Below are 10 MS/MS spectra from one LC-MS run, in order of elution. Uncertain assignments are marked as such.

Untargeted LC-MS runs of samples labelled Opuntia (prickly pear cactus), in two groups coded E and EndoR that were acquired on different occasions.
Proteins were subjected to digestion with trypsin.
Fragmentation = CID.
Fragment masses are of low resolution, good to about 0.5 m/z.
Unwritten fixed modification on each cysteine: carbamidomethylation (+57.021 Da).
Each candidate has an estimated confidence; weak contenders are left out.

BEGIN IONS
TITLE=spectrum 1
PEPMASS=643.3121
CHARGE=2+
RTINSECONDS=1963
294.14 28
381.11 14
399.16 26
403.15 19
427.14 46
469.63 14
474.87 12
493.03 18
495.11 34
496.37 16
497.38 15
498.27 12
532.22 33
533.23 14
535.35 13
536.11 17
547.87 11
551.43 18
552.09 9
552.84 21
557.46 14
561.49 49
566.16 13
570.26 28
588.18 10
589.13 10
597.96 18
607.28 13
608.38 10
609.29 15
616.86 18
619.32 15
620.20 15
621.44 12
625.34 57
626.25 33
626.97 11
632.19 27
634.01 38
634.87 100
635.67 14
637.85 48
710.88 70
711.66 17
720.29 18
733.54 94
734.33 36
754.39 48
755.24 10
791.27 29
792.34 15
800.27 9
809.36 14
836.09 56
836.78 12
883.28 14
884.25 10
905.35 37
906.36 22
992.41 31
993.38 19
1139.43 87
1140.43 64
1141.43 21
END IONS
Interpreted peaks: y2 294.14, y3 381.11, b3 403.15, y4 495.11, b4 532.22, b4 13C 533.23, y5 566.16, b5 619.32, prec-H2O 2+ 634.01, b6 720.29, y7 754.39, y7 13C 755.24, b7 791.27, b7 13C 792.34, y8 883.28, y8 13C 884.25, b8 905.35, b8 13C 906.36, b9 992.41, b9 13C 993.38, b10 1139.43, b10 13C 1140.43
Peptide candidates: {"RFVESTANSFQ": "99%"}
Formula: C56H84N16O19 | Calculated mass: 1284.6099 Da | Precursor error: -0.2 ppm | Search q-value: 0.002 | Stretches of unproven order: R1-V3

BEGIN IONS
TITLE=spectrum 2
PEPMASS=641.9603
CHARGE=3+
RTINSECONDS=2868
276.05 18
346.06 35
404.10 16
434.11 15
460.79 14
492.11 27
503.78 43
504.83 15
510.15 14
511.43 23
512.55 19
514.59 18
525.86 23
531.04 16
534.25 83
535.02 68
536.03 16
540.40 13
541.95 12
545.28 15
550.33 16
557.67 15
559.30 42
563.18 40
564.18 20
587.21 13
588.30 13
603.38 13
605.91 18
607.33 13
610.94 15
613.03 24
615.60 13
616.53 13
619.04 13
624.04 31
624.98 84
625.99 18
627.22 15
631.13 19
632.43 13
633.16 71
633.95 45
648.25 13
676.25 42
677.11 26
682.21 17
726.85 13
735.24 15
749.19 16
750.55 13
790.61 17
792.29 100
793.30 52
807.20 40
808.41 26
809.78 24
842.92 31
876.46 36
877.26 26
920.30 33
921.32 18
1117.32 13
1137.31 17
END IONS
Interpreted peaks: y7 2+ 404.10, y4 434.11, b9 2+ or y9-H2O 2+ 510.15, b5 531.04, b10-H2O 2+ 550.33, b10 2+ 559.30, y5 563.18, b11 2+ 624.98, y11 2+ 633.16, y6 676.25, y7 807.20, y15 2+ 876.46, b10 1117.32
Peptide candidates: {"TANDEKLDMVMLEDN(deam)GK": "90%"}
Formula: C78H130N20O32S2 | Calculated mass: 1922.8601 Da | Precursor error: -0.6 ppm | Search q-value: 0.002 | Stretches of unproven order: T1-A2, N3-E5, L7-V10, D14-K17

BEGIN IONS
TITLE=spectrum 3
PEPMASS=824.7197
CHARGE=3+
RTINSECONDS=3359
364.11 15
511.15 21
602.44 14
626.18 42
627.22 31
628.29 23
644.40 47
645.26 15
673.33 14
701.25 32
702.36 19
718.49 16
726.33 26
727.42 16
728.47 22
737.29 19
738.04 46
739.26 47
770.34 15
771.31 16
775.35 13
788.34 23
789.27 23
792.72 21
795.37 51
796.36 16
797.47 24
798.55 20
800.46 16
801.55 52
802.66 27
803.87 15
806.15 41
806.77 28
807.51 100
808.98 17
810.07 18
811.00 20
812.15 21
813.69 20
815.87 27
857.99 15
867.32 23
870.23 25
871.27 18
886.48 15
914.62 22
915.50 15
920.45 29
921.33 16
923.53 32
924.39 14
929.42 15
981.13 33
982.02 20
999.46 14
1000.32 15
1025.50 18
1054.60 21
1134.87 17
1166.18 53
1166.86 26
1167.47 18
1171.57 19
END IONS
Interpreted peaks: y3 364.11, y4 511.15, y5 626.18, y6 739.26, b8 770.34, b16 2+ 801.55, b17-H2O 2+ 857.99, b10-NH3 or b17 2+ 867.32, y7 870.23, y7 13C 871.27, b18 2+ 923.53, b19 2+ 981.13, y8 999.46, b20 2+ 1054.60
Peptide candidates: {"KLVGGSDIGGTEETQEMLDFCGK with an M+1 precursor": "90%"}
Formula: C103H167N27O39S2 | Calculated mass: 2470.1356 Da | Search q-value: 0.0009 | Stretches of unproven order: K1-I8, G9-Q15, C21-K23

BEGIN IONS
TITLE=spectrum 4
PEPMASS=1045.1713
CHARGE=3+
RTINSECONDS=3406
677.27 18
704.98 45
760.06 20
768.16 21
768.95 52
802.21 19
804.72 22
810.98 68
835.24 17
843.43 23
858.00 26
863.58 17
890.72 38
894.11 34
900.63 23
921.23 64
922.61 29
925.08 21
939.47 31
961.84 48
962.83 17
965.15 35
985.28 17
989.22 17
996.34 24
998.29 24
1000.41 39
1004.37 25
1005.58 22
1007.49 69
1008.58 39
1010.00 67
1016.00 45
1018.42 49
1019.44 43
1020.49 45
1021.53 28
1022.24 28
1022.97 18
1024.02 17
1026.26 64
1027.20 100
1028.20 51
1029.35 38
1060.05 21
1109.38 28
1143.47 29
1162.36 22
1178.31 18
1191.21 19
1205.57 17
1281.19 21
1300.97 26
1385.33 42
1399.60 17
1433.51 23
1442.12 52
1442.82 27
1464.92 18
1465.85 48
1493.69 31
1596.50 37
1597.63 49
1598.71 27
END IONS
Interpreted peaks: b17 2+ 939.47, y25 3+ 961.84, y17 2+ 965.15, y8 or b18 2+ 996.34, y26 3+ 1007.49, y9 1143.47, y21 2+ 1191.21, b10 1205.57, b22 2+ 1300.97, y24 2+ 1385.33, y25 2+ 1442.12, y12 1442.82, b25 2+ 1465.85
Peptide candidates: {"IHNCEVHQ(deam)GEFGKPGSVIFWNYTLDGK": "20%", "IHN(deam)CEVHQGEFGKPGSVIFWNYTLDGK": "10%", "IHNCEVHQGEFGKPGSVIFWNYTLDGK with an M+1 precursor": "5%", "something unlisted": "65%"}

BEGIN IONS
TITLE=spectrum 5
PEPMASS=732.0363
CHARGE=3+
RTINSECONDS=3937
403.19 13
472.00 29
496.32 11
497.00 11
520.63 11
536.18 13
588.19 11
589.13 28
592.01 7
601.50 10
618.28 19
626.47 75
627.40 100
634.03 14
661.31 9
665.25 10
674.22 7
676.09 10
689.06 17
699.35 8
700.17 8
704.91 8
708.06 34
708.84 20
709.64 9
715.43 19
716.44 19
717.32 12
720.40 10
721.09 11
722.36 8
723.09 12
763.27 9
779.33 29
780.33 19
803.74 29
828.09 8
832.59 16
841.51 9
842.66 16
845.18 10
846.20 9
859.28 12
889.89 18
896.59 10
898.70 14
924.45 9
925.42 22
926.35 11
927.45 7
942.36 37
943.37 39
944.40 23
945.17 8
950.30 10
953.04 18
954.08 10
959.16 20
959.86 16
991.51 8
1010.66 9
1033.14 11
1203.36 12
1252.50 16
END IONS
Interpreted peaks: y3 403.19, y8 2+ or b5-NH3 496.32, b10 2+ 520.63, y5 588.19, y10 2+ 626.47, b12 2+ 676.09, y11 2+ 708.06, y6 716.44, b8-NH3 763.27, b14 2+ or y13-H2O 2+ 803.74, b15 2+ or y14-H2O 2+ 832.59, y14 2+ 841.51, b16 2+ 896.59, b9 943.37, b9 13C 944.40, b17 2+ 953.04, y8 991.51, b18 2+ 1010.66, b11 1203.36
Peptide candidates: {"QIGVN(deam)GPIYPYFQQGQLDR": "80%", "Q(deam)IGVNGPIYPYFQQGQLDR": "15%"}
The doubt is over which residue is modified.

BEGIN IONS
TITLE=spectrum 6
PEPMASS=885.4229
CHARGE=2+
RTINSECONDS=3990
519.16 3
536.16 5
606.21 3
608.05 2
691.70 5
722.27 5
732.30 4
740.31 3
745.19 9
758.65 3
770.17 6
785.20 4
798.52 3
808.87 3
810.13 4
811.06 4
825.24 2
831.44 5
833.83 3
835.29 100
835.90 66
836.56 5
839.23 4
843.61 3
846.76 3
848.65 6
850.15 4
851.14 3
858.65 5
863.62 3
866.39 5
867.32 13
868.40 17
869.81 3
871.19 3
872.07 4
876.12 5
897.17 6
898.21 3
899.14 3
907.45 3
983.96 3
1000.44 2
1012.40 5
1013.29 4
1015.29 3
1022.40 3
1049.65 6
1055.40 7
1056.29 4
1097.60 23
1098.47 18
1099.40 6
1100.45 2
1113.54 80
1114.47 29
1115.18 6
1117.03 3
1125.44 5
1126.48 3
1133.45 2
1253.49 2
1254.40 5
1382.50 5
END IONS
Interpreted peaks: y4 519.16, y5 606.21, b7-H2O 740.31, b10-NH3 1000.44, y9 1012.40, y10 1125.44, y10 13C 1126.48
Peptide candidates: {"LSSEVQ(deam)IDSGFSALCR": "75%", "something unlisted": "25%"}

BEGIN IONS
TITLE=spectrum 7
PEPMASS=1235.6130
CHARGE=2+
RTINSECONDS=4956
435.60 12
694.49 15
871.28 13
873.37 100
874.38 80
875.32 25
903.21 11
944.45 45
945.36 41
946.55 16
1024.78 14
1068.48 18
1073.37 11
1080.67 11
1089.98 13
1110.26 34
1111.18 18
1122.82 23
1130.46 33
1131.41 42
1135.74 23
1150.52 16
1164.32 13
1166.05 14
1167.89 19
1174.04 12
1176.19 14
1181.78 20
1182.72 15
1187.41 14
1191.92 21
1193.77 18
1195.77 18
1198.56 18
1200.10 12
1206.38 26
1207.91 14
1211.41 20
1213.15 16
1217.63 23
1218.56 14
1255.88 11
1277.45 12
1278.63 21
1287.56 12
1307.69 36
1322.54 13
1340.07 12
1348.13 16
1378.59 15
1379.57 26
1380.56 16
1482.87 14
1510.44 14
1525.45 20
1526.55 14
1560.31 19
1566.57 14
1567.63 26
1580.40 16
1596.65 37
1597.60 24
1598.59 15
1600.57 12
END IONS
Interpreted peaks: y7 873.37, b9 903.21, y8 944.45, y19 2+ 1068.48, b11-H2O 1073.37, y9 1130.46, y10 1277.45, b13-NH3 1322.54, y11 1378.59, b14 1525.45, b14 13C 1526.55, y13 1566.57, b15 1596.65, b15 13C 1597.60
Peptide candidates: {"AVYNAGQAQGMTFWAPNINIFR with an M+1 precursor": "45%", "AVYNAGQAQGMTFWAPNIN(deam)IFR": "25%", "AVYNAGQAQGMTFWAPN(deam)INIFR": "20%"}
Deamidation and a 13C precursor both add about 1 Da.

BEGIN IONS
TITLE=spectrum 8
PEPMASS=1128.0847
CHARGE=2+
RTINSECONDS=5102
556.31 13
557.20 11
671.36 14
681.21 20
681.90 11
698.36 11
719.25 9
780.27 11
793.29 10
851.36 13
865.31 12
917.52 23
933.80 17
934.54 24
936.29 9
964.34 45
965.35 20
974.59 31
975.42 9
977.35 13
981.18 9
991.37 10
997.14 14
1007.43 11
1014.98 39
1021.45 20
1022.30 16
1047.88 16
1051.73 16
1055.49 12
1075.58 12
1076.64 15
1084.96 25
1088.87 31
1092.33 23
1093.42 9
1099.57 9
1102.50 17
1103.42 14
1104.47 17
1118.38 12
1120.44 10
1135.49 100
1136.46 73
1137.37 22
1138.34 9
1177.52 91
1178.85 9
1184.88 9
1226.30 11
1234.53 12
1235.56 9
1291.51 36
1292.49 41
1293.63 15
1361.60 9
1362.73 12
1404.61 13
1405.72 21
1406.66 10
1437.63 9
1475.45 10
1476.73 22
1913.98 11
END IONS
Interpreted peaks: y6 556.31, y7 671.36, b6 780.27, b7 851.36, a8 936.29, b8 964.34, b8 13C 965.35, y9 981.18, y19 2+ 997.14, b9 1021.45, b9 13C 1022.30, b10-H2O 1102.50, b10-H2O 13C 1103.42, b10 1120.44, y11 1135.49, y11 13C 1136.46, y12 1234.53, y12 13C 1235.56, y13 1291.51, y14 1404.61, b13 1437.63, y15 1475.45
Peptide candidates: {"VYCPLFAIGVPGYFN(deam)GGVPVK": "95%"}
Formula: C109H159N23O27S | Calculated mass: 2254.1496 Da | Precursor error: +2.3 ppm | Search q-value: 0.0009 | Stretches of unproven order: V1-Y2, C3-F6, P11-G12, G16-K21

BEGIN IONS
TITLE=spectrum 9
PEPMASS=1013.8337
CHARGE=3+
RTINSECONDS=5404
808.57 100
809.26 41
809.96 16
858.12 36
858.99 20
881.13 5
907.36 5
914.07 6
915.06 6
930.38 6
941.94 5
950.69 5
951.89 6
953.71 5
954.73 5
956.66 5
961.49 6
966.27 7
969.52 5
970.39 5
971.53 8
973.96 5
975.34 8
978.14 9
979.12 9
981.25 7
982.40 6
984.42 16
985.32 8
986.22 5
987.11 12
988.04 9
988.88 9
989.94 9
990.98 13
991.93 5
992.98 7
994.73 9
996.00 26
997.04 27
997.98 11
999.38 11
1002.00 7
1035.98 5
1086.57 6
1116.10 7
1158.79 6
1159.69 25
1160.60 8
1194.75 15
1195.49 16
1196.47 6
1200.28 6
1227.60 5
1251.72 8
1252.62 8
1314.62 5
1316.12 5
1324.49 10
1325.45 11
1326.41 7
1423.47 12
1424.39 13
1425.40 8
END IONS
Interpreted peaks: y13 2+ 808.57, b8 809.26, y14 2+ 858.12, b19 2+ 1086.57, y20 2+ 1194.75, b12 1324.49, b13 1423.47, b13 13C 1424.39
Peptide candidates: {"DGMSFLASCQNLVPRPWVIDDLETFK with an M+1 precursor": "40%", "DGMSFLASCQN(deam)LVPRPWVIDDLETFK": "10%", "DGMSFLASCQ(deam)NLVPRPWVIDDLETFK": "10%", "something unlisted": "40%"}
Deamidation and a 13C precursor both add about 1 Da.

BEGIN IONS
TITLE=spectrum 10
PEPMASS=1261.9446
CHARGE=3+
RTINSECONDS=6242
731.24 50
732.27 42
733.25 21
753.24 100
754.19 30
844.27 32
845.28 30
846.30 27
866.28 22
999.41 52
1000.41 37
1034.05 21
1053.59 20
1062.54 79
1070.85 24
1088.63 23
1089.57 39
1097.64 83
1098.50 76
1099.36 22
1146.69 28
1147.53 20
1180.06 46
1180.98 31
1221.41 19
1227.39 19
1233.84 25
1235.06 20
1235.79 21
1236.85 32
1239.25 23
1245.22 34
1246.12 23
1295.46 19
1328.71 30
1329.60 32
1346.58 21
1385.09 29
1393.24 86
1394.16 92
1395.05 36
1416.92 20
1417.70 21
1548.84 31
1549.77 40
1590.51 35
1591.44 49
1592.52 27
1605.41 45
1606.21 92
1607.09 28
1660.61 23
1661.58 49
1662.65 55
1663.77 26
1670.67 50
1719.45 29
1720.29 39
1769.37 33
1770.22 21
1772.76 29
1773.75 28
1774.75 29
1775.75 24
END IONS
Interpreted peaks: y9 999.41, y9 13C 1000.41, b22-H2O 2+ 1088.63, b22 2+ 1097.64, y21 2+ 1180.06, y22 2+ 1245.22, y23 2+ 1295.46, b26 2+ 1328.71, b27 2+ 1393.24, y26 2+ 1416.92, b30 2+ 1548.84, y14 1590.51, b31 2+ 1605.41, b32-H2O 2+ 1660.61, y15 1661.58, y15 13C 1662.65, b33 2+ 1719.45, b34 2+ or y34-H2O 2+ 1769.37, y16-H2O or b18-NH3 1772.76
Peptide candidates: {"DLPN(deam)GGLANVAATVMNLHGFEAPSDYEPTLIEVVDN": "40%", "DLPNGGLANVAATVMN(deam)LHGFEAPSDYEPTLIEVVDN": "15%", "DLPNGGLAN(deam)VAATVMNLHGFEAPSDYEPTLIEVVDN": "5%", "something unlisted": "40%"}
The doubt is over which residue is modified.